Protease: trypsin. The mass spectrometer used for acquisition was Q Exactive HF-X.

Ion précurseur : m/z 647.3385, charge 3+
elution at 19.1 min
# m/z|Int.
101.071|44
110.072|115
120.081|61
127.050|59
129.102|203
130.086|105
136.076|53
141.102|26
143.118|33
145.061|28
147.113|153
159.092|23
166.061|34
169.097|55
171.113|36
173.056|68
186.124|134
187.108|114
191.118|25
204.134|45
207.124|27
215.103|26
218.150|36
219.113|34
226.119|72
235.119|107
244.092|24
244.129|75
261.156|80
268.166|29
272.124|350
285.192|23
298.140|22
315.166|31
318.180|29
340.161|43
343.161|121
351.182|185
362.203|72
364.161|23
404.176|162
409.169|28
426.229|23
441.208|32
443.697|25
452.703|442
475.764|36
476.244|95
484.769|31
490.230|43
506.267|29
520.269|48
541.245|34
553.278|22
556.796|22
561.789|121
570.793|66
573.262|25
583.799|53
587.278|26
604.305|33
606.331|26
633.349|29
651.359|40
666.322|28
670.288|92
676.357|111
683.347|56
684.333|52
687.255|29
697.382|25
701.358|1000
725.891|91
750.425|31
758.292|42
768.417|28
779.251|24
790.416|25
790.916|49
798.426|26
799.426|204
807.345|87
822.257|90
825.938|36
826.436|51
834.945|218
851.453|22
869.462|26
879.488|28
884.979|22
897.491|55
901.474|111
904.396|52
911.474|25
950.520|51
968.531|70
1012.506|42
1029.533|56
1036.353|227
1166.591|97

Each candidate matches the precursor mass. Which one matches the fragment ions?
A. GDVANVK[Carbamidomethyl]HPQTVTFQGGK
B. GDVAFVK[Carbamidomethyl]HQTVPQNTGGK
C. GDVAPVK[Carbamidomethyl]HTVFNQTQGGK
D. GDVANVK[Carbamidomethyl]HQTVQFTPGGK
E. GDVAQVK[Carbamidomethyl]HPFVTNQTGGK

Answer: B
Matches (b and y ions) = 8 for A, 23 for B, 9 for C, 9 for D and 11 for E.

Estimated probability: 0.90
Annotated peaks:
701.36 → y7+
272.12 → b3+
834.95 → y15++
799.43 → y14++
129.10 → y1-H2O+
351.18 → y7++
147.11 → y1+
186.12 → y2-H2O+
343.16 → b4+
561.79 → b10-H2O++
110.07 → imm H
187.11 → y2-NH3+
676.36 → y12++
901.47 → y9+
130.09 → y1-NH3+
1166.59 → y11+
476.24 → y5+
725.89 → y13++
261.16 → y3+
244.13 → a3+
362.20 → y4+
226.12 → internal-PQ
173.06 → b2+
570.79 → b10++
120.08 → imm F
1029.53 → y10+
683.35 → y7-H2O+
583.80 → y11++
684.33 → y7-NH3+
826.44 → y15-NH3++
790.92 → y14-NH3++
520.27 → b9++
204.13 → y2+
101.07 → imm Q
490.23 → b5+
340.16 → internal-PQN
1012.51 → y10-NH3+
171.11 → internal-VA
825.94 → y15-H2O++
219.11 → internal-AF
604.31 → y6+
143.12 → internal-VA-CO
441.21 → internal-PQNT
315.17 → a4+
506.27 → y10-H2O++
318.18 → internal-VAF
145.06 → a2+
215.10 → internal-DV
587.28 → y6-NH3+
911.47 → b8+
790.42 → y14-H2O++
191.12 → internal-AF-CO
285.19 → internal-VK[Carbamidomethyl]